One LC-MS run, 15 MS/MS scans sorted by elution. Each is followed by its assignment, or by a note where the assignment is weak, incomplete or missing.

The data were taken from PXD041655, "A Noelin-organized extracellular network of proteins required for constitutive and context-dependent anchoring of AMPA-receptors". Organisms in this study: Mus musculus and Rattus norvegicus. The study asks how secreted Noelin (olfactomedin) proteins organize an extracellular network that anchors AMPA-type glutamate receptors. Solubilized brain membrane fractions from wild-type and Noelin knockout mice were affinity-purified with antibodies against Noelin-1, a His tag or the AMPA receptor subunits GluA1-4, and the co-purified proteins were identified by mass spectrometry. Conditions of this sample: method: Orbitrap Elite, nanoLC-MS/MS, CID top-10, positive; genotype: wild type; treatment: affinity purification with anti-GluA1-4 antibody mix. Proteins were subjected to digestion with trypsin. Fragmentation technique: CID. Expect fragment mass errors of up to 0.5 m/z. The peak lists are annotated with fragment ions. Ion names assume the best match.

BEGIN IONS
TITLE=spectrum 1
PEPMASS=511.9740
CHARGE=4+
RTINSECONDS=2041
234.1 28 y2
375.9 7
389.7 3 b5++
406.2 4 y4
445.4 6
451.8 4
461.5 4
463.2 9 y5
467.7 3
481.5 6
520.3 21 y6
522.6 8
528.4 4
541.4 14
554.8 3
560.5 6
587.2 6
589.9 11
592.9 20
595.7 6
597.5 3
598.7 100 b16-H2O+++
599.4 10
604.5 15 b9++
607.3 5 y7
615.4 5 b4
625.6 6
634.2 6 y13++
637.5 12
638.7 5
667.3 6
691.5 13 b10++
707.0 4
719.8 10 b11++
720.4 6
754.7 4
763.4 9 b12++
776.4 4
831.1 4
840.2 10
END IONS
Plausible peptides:
- NKWWYDKGEC(+71.04)GSGGGDSK	70%
- anything else	30%

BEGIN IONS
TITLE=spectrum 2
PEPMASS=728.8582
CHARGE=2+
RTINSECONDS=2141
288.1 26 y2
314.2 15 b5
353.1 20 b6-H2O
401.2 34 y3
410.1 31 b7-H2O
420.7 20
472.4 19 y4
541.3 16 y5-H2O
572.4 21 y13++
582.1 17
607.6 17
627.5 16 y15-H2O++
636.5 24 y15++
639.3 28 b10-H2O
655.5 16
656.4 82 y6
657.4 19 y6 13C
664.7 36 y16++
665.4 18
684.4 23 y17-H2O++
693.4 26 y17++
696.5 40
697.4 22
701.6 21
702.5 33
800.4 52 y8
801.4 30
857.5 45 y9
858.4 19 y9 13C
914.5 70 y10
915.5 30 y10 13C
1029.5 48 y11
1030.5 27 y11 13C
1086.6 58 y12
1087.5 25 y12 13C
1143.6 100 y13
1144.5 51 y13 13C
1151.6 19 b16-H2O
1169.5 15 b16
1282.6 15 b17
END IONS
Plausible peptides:
- AGGGAGGS(+27.99)GGSGPSAILR	90%

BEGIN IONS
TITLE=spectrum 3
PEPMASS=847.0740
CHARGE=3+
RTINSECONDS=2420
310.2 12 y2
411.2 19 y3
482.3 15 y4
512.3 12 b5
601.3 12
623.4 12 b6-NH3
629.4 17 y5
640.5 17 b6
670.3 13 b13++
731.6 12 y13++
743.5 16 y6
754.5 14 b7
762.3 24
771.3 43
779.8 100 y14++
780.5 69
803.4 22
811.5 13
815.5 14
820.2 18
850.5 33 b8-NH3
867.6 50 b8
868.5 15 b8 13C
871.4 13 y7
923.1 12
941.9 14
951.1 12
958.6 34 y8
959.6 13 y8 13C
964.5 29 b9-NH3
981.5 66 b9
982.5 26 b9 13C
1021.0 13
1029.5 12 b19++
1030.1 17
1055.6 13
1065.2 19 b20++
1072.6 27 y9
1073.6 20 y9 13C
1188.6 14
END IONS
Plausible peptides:
- VAK(+27.99)NAQNINPSSSQNSQNFATYK	55%
- (+27.99)-VAKNAQNINPSSSQNSQNFATYK	30%
- anything else	15%

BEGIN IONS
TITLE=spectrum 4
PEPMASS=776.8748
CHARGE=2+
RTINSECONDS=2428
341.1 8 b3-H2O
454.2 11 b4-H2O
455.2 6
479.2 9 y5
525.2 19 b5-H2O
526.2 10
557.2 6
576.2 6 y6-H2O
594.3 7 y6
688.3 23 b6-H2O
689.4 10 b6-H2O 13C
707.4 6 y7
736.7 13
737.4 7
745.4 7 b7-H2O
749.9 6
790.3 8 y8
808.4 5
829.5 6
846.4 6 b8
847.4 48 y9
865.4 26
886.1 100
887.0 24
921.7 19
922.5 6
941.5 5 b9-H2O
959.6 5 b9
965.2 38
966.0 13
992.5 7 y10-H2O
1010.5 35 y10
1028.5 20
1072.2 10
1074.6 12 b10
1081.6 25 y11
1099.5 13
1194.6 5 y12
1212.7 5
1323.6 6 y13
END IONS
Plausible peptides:
- QTEIAYGT(-18.01)LDSGSTK	70%
- anything else	30%

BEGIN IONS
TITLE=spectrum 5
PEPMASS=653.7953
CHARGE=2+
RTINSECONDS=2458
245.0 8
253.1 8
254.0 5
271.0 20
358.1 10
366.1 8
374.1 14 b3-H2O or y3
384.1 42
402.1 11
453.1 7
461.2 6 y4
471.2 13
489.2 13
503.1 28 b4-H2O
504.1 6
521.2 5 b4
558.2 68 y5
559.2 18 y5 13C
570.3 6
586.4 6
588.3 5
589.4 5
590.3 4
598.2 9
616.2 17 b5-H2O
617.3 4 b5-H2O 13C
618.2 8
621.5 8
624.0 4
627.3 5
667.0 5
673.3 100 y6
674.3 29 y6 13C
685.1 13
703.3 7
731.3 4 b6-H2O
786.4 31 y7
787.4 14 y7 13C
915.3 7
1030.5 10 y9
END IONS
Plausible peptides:
- EFDELS(+27.99)PSAQR	60%
- EFDELSPS(+27.99)AQR	10%
- anything else	30%

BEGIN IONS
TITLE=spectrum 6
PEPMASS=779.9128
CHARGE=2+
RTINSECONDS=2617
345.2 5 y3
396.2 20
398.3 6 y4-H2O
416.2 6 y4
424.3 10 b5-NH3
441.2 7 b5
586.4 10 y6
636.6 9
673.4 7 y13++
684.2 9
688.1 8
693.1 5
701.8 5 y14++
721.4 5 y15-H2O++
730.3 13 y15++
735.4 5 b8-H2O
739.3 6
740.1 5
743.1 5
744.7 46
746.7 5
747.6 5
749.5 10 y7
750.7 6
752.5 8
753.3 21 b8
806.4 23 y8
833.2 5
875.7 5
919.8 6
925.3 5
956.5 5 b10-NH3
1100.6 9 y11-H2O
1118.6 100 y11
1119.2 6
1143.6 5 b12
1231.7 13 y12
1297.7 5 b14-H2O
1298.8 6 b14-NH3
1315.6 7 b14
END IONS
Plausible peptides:
- VGGNLD(-18.01)SKGYGIATPK	40%
- VGGNLDS(-18.01)KGYGIATPK	35%
- anything else	25%

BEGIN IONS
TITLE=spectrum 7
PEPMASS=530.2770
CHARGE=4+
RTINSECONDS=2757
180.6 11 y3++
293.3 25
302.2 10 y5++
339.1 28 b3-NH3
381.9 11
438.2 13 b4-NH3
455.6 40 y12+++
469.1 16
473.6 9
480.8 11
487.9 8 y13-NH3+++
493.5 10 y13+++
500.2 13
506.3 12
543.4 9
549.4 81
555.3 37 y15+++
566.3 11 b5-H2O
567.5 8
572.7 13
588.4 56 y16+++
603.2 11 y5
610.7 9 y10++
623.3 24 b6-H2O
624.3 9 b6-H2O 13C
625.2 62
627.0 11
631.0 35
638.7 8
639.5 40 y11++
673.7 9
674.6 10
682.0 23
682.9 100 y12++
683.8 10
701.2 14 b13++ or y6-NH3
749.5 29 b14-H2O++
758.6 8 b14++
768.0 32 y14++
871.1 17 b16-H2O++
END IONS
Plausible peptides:
- QVQVEGLSGNIKFDQN(+0.98)GKR	85%
- QVQVEGLSGNIKFDQ(+0.98)NGKR	5%

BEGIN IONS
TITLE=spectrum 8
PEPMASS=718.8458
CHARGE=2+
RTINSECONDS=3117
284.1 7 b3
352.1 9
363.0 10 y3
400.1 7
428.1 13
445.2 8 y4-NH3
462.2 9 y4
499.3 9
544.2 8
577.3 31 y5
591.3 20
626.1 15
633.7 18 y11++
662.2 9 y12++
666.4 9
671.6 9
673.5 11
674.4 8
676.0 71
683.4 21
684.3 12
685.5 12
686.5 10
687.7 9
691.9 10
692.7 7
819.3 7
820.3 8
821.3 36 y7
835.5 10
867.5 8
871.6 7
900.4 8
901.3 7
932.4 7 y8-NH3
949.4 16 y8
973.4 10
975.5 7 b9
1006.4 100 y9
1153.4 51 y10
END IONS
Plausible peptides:
- IGIFGQDEDVTS(+27.99)K	60%
- IGIFGQDEDVT(+27.99)SK	30%

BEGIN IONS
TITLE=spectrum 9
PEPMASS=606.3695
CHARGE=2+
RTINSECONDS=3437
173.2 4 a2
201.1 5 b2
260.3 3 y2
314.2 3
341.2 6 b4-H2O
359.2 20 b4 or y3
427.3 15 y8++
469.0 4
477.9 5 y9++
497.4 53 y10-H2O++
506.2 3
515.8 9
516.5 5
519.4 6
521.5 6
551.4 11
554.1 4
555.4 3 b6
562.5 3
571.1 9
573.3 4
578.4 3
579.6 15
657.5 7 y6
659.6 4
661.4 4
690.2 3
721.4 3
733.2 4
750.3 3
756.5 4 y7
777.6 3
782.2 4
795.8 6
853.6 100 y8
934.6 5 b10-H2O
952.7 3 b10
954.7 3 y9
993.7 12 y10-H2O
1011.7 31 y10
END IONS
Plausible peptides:
- SLGTPVNLAVLK	99%

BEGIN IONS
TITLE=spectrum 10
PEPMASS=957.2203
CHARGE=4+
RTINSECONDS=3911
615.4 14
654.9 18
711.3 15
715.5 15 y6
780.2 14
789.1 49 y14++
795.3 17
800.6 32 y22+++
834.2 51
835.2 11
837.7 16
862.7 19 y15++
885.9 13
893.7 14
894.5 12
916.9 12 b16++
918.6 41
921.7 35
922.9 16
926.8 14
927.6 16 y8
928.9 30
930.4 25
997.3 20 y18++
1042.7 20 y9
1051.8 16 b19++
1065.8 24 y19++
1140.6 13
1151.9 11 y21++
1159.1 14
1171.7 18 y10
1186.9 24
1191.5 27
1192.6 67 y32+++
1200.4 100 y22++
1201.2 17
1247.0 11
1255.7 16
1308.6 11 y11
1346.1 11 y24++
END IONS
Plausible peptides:
- LHTNGNQELQYQPGDHLGVFPGNHEDLVNALIER isolated at M+1	85%
- anything else	15%

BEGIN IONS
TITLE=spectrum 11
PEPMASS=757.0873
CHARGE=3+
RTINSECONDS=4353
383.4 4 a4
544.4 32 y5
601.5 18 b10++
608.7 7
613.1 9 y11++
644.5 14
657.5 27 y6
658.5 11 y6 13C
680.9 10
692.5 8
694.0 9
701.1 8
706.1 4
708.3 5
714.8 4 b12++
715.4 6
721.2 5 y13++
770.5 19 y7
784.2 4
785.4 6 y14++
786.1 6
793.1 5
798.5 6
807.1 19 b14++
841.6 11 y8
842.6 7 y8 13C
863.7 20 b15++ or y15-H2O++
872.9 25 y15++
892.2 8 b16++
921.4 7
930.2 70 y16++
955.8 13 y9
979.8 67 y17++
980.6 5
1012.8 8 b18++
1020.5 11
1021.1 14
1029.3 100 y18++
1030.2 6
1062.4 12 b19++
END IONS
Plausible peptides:
- LVVVDC(+71.04)ESERLNAILGQIVK	90%

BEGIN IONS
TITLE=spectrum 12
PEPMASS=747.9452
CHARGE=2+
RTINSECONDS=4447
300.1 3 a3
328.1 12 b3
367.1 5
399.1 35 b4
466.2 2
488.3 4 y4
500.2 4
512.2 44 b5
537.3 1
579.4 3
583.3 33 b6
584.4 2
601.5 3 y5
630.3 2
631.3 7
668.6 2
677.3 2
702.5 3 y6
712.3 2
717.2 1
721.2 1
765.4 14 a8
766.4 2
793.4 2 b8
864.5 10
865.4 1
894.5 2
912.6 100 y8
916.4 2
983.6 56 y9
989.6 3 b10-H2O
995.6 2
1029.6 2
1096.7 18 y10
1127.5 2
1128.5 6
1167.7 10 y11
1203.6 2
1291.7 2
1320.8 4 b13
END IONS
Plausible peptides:
- (+27.99)-ADIAIAPLTITLVR	90%

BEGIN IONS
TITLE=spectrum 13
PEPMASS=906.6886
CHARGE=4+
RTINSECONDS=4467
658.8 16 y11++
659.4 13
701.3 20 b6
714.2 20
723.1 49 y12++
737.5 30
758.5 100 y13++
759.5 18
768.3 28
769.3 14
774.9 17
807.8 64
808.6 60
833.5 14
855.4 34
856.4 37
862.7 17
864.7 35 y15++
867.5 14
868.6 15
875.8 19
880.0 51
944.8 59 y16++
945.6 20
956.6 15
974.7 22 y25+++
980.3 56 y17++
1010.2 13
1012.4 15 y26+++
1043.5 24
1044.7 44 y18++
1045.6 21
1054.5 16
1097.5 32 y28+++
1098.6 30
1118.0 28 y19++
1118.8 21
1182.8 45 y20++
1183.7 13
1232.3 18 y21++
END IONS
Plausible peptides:
- TMVQQIQENSVEFEAC(+57.02)LVAQC(+57.02)DALIDALNRR isolated at M+2	80%
- TMVQQIQEN(+0.98)SVEFEAC(+57.02)LVAQC(+57.02)DALIDALNRR isolated at M+1	10%

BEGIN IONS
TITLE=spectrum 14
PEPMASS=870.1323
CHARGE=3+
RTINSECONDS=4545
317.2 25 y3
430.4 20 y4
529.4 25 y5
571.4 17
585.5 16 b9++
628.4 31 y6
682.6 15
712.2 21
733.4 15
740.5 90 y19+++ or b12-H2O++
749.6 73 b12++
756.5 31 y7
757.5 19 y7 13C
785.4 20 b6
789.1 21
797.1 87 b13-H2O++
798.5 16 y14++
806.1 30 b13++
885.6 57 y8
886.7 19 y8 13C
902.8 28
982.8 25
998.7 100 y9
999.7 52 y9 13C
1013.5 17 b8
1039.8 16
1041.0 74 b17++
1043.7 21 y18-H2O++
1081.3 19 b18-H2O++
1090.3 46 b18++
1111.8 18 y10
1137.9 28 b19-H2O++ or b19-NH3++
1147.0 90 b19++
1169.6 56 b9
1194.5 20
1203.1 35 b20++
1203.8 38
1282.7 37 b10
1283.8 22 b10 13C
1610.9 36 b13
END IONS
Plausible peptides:
- YLIDC(+47.98)EVERINTILEQVVILGK	80%
- anything else	20%

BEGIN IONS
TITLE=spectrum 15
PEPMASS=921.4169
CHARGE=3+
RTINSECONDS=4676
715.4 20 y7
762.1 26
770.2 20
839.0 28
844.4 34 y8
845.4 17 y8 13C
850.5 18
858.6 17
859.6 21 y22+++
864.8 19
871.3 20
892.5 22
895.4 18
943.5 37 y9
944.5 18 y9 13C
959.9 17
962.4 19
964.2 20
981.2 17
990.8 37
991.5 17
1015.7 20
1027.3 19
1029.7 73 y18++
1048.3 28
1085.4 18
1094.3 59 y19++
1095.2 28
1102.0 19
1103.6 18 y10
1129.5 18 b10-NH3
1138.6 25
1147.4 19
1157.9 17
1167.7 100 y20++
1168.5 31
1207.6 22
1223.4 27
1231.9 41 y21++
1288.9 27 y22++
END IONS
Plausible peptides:
- NANQFEGNDRYEGYC(+57.02)VELAAEIAK isolated at M+1	20%
- NANQFEGN(+0.98)DRYEGYC(+57.02)VELAAEIAK	20%
- NAN(+0.98)QFEGNDRYEGYC(+57.02)VELAAEIAK	15%
- NANQ(+0.98)FEGNDRYEGYC(+57.02)VELAAEIAK	15%
- anything else	30%